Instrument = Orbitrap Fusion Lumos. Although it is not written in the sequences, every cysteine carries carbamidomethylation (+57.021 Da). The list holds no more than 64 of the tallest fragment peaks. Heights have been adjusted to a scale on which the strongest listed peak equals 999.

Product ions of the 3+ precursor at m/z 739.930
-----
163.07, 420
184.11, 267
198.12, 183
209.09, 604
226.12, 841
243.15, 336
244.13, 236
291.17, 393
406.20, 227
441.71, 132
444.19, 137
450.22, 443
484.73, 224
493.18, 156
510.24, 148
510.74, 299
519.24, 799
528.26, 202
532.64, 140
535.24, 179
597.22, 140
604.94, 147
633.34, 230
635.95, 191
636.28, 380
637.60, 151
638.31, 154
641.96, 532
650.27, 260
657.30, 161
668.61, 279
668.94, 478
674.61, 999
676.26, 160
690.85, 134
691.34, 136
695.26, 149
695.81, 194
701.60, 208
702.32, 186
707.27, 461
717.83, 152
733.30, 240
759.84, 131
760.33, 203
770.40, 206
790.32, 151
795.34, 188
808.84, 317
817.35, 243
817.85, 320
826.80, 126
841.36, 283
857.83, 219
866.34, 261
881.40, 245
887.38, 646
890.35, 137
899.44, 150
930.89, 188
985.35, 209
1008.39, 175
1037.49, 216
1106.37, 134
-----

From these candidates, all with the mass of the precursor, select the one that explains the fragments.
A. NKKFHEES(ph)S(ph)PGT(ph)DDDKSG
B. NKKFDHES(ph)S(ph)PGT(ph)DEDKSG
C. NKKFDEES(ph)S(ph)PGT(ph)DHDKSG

B; NKKFDHES(ph)S(ph)PGT(ph)DEDKSG. The number of matched b and y ions is 4 for A, 12 for B and 5 for C.

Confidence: 99%
Identified fragments: 163.07 is y2 | 226.12 is b2-NH3 | 243.15 is b2 | 291.17 is y3 | 406.20 is y4 | 441.71 is b7-NH3^2+ | 444.19 is y9-H3PO4^2+ | 450.22 is b7^2+ | 484.73 is b8-H3PO4^2+ | 493.18 is y9^2+ | 528.26 is internal KFDH | 535.24 is y5 | 633.34 is b5 | 650.27 is y6 | 707.27 is parent-H3PO4^3+ | 733.30 is y7-H3PO4 | 770.40 is b6 | 790.32 is y8-H3PO4 | 887.38 is y9-H3PO4 | 899.44 is b7 | 985.35 is y9